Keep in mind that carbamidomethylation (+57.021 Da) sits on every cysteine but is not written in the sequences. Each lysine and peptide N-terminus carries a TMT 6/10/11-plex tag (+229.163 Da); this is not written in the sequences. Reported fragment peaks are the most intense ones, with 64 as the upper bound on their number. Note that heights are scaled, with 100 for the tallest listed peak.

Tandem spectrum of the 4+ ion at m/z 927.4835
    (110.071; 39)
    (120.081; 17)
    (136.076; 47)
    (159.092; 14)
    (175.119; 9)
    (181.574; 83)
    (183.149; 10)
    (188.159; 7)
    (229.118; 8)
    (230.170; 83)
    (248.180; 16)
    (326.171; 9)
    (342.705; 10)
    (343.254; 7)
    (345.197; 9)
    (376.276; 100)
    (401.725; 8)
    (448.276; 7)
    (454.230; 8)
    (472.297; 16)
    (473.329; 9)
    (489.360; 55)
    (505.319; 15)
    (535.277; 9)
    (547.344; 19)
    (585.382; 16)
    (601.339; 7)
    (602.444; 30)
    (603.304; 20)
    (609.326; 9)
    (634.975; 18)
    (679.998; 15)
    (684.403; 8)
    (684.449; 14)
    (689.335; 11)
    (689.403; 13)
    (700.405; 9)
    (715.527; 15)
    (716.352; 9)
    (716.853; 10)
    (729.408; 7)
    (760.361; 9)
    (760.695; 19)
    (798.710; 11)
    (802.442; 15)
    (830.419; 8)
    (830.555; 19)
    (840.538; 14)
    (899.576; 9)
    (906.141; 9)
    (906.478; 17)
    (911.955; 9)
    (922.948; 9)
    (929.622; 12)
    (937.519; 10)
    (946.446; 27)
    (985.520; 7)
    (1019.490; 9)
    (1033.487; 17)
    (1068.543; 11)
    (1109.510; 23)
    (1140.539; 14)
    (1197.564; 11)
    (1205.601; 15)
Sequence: FRPGDEHHPEVQ(+0.98)ADGYVDNLAEAVDLLLK [70%] / FRPGDEHHPEVQADGYVDN(+0.98)LAEAVDLLLK [15%]
The doubt is over which residue is modified.
Protein match: Phospholysine phosphohistidine inorganic pyrophosphate phosphatase (Lhpp, Q9D7I5)
Location: 238-266
Precursor neutral mass: 3705.905 Da
Assignments for the leading candidate:
imm(H)	110.071
imm(F)	120.081
imm(Y)	136.076
internal-EV	229.118
cleaved tag	230.170
internal-PEV	326.171
y1	376.276
b5(2+)	401.725
y2	489.360
y3	602.444
b8(2+)	603.304
b15(3+)	634.975
y4	715.527
b10(2+)	716.352
b10(2+) 13C	716.853
b18(3+)	760.695
b19(3+)	798.710
b5	802.442
y5	830.555
y6	929.622
b16(2+)	1033.487
b7	1068.543
b18(2+)	1140.539
b19(2+)	1197.564
b8	1205.601

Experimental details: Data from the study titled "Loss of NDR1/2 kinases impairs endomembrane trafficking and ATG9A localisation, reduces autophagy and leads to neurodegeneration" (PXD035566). Sample: Mus musculus. Sample conditions: strain: C57BL/6J background; material: hippocampus; time: postnatal day 20; extract: total proteome (phospho-enrichment flow-through), high-pH reversed-phase fraction; tmt mix: 5 control and 5 Ndr1/2 double knockout hippocampi; fraction: high-pH fraction 4. Protein digestion was performed with trypsin. MS instrument: Orbitrap Eclipse | fragmentation: HCD.